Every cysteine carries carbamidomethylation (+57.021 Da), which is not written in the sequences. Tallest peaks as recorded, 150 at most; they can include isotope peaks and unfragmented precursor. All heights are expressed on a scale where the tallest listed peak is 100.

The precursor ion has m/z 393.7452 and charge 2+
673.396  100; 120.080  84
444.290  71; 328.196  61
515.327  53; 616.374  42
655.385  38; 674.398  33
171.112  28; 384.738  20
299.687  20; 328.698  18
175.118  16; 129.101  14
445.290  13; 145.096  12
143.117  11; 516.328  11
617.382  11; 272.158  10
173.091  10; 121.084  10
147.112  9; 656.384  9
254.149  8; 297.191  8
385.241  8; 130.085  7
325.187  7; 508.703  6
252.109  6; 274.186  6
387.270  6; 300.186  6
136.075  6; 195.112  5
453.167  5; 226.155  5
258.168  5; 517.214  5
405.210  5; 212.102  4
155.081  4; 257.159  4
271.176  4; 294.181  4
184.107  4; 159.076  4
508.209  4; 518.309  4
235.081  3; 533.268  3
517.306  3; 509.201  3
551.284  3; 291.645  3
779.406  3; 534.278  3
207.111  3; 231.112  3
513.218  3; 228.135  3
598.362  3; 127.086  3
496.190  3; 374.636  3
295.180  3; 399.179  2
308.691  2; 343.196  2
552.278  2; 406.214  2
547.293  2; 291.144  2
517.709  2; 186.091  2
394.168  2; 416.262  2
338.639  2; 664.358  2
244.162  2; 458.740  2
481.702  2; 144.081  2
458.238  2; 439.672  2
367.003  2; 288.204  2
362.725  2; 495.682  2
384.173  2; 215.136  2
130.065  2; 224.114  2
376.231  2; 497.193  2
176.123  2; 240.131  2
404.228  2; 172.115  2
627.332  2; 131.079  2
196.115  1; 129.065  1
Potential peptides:
* LGTAGLVR [very high]
Mods: none | Chemical formula: C34H63N11O10 | Monoisotopic mass: 785.4759 Da | Mass error: -0.1 ppm | Matched intensity: 69% | Backbone bonds with an ion: 7 of 7 | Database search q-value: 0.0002 | Stretches of unproven order: none
Peak assignments: {"673.396": "y7", "444.290": "y4", "328.196": "y7-18^2", "515.327": "y5", "616.374": "y6", "655.385": "y7-18", "674.398": "y7 iso1", "171.112": "b2", "384.738": "prec-18^2", "299.687": "y6-18^2", "328.698": "y7-18^2 iso1", "175.118": "y1", "445.290": "y4 iso1", "145.096": "int TA-28", "143.117": "a2", "516.328": "y5 iso1", "617.382": "y6 iso1", "272.158": "b3", "173.091": "int TA", "656.384": "y7-18 iso1", "254.149": "b3-18", "385.241": "prec-18^2 iso1", "325.187": "b4-18", "274.186": "y2", "387.270": "y3", "300.186": "y6-18^2 iso1", "258.168": "y5^2", "155.081": "int TA-18", "257.159": "y2-17", "159.076": "int GT", "598.362": "y6-18", "308.691": "y6^2", "343.196": "b4", "244.162": "a3", "176.123": "y1 iso1", "172.115": "b2 iso1", "131.079": "int GT-28", "129.065": "int AG"}

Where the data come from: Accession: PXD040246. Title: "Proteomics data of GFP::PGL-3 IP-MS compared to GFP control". The sample was sourced from Caenorhabditis elegans. Sample details: material: embryos; treatment: heat stress (26 °C); extract: GFP-Trap immunoprecipitation. The digestion used trypsin. Fragmentation: HCD; instrument: Orbitrap Exploris 480.